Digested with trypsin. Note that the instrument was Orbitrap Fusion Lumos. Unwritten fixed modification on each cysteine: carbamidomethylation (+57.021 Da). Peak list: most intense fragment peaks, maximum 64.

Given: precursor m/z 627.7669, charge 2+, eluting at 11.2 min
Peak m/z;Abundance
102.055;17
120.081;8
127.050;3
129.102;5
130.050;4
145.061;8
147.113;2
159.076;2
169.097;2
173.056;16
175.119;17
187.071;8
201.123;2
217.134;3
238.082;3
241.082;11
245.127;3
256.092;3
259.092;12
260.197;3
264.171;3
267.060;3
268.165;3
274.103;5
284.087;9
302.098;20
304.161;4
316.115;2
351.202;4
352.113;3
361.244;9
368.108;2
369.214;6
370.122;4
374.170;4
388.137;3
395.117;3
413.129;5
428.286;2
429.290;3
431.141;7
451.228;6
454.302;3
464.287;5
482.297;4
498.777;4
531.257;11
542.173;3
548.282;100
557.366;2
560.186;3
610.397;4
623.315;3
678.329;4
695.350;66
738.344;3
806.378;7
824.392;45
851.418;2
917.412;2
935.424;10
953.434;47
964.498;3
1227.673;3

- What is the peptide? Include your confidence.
  * DGEEEFPFER, probability 99%

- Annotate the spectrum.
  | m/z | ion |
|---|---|
| 102.06 | immonium E |
| 120.08 | immonium F |
| 145.06 | a2 |
| 159.08 | int. GE-CO |
| 173.06 | b2 |
| 175.12 | y1 |
| 187.07 | int. GE |
| 217.13 | int. FP-CO |
| 241.08 | int. EE-H2O |
| 245.13 | int. FP |
| 259.09 | int. EE |
| 274.10 | a3 |
| 284.09 | b3-H2O |
| 302.10 | b3 |
| 304.16 | y2 |
| 316.12 | int. GEE |
| 370.12 | int. EEE-H2O |
| 374.17 | int. EFP |
| 388.14 | int. EEE |
| 413.13 | b4-H2O |
| 431.14 | b4 |
| 451.23 | y3 |
| 531.26 | y4-NH3 |
| 542.17 | b5-H2O |
| 548.28 | y4 |
| 560.19 | b5 |
| 678.33 | y5-NH3 |
| 695.35 | y5 |
| 806.38 | y6-H2O |
| 824.39 | y6 |
| 935.42 | y7-H2O |
| 953.43 | y7 |

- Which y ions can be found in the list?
  y1, y2, y3, y4, y5, y6 and y7.